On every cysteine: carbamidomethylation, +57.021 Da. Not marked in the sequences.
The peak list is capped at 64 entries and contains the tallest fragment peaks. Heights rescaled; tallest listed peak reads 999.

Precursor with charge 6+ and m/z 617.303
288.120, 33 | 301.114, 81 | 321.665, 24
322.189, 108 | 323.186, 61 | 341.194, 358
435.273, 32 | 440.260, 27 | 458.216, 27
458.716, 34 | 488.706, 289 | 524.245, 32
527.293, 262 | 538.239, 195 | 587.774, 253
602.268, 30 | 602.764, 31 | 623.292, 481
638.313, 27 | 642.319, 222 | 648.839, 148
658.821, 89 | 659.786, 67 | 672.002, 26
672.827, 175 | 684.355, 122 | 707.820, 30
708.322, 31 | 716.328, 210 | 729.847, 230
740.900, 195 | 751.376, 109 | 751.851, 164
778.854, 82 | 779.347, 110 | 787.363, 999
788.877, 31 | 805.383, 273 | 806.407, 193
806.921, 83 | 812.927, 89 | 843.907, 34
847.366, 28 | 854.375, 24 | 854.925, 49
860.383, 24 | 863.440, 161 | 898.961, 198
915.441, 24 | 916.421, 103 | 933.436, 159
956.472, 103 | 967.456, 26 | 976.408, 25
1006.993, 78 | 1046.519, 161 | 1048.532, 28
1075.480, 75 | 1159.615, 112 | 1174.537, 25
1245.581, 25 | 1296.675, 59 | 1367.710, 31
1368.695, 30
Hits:
* AALNNPEVEVVAVNDLTDANMLAHLLQYDSVHGK with a calcium ion in place of two protons (+37.947 Da); the site is not settled: 90%
Source protein: Glyceraldehyde-3-phosphate dehydrogenase 1 (gapA, P09124)
Position in protein: 20-53
Assigned peaks:
288.120 → int. TDA
301.114 → int. DAN
321.665 → y6(2+)
322.189 → int. LAH
341.194 → y3
435.273 → int. LAHL
440.260 → y4
458.216 → y8-H2O(2+)
458.716 → y8-NH3(2+)
527.293 → y5
642.319 → y6
648.839 → y11(2+)
684.355 → y12(2+)
740.900 → y13(2+)
787.363 → y7-H2O
805.383 → y7
806.407 → y14(2+)
847.366 → b8
854.925 → y15-NH3(2+)
863.440 → y15(2+)
898.961 → y16(2+)
915.441 → y8-H2O
916.421 → y8-NH3
933.436 → y8
956.472 → y17(2+)
976.408 → b9
1006.993 → y18(2+)
1046.519 → y9
1075.480 → b10
1159.615 → y10
1174.537 → b11
1245.581 → b12
1296.675 → y11
1367.710 → y12

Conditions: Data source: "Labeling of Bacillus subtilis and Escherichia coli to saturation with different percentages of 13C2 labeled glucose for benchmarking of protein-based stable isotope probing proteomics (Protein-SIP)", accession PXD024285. The study covers Escherichia coli and Bacillus subtilis subsp. subtilis 6051-HGW. Sample conditions: strain: ATCC 6051; material: cells; medium: Bacillus minimal medium with glucose; treatment: glucose-2-13C labeling; dose: 0% 13C2 glucose (natural abundance). Proteins were proteolysed with trypsin. MS2 spectra: HCD, acquired on Q Exactive Plus.